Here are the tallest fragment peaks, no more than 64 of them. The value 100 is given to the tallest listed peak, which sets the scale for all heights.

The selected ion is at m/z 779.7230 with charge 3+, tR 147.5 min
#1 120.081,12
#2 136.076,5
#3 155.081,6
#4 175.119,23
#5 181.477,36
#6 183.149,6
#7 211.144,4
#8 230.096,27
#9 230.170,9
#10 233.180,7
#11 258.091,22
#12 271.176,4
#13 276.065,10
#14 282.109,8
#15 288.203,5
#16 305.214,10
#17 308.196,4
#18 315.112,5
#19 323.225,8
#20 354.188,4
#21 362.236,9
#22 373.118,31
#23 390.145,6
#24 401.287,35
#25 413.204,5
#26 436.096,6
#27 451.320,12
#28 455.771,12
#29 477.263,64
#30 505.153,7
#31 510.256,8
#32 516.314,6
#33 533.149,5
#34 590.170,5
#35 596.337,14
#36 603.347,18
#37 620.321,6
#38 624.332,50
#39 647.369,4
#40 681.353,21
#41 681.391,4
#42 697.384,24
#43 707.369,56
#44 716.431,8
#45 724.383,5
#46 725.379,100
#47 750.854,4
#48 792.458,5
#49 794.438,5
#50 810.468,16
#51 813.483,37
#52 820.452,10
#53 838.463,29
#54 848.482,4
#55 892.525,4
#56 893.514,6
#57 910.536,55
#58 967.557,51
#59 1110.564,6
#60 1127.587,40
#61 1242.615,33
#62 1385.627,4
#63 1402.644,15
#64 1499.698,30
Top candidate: [TMTpro]-GDFTIPC[Carbamidomethyl]DC[Carbamidomethyl]GPPLSDLLR - 99%
Calculated monoisotopic mass: 2336.1465 Da
Intensity explained: 85%
Backbone bonds with an ion: 17 of 17
Assignments:
- 175.119: y1
- 288.203: y2
- 401.287: y3
- 516.314: y4
- 603.347: y5
- 716.431: y6
- 813.483: y7
- 910.536: y8
- 455.771: y8^2+
- 967.557: y9
- 1127.587: y10
- 1242.615: y11
- 1402.644: y12
- 1499.698: y13
- 362.236: b1
- 477.263: b2
- 624.332: b3
- 725.379: b4
- 838.463: b5
- 271.176: y2-NH3
- 892.525: y8-H2O
- 893.514: y8-NH3
- 1110.564: y10-NH3
- 1385.627: y12-NH3
- 707.369: b4-H2O
- 820.452: b5-H2O
- 596.337: a3
- 697.384: a4
- 810.468: a5
- 155.081: internal GP
- 183.149: internal IP-CO
- 211.144: internal IP
- 230.096: internal PC[Carbamidomethyl]-CO
- 258.091: internal PC[Carbamidomethyl]
- 276.065: internal C[Carbamidomethyl]D
- 308.196: internal PPL
- 315.112: internal C[Carbamidomethyl]GP
- 373.118: internal PC[Carbamidomethyl]D
- 413.204: internal PLSD
- 436.096: internal C[Carbamidomethyl]DC[Carbamidomethyl]
- 510.256: internal PPLSD
- 533.149: internal PC[Carbamidomethyl]DC[Carbamidomethyl]
- 590.170: internal PC[Carbamidomethyl]DC[Carbamidomethyl]G
- 120.081: imm(F)
- 305.214: intact tag

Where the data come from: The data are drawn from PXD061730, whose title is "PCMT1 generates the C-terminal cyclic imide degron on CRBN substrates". The study's record names Homo sapiens and Mus musculus. Conditions of this sample: run type: fraction series; material: hippocampus; tmt channels: wild type and Crbn knockout mice (4 each); fraction: 10. Digestion of the proteins employed trypsin. Tandem mass spectra were obtained on Orbitrap Eclipse by means of HCD fragmentation.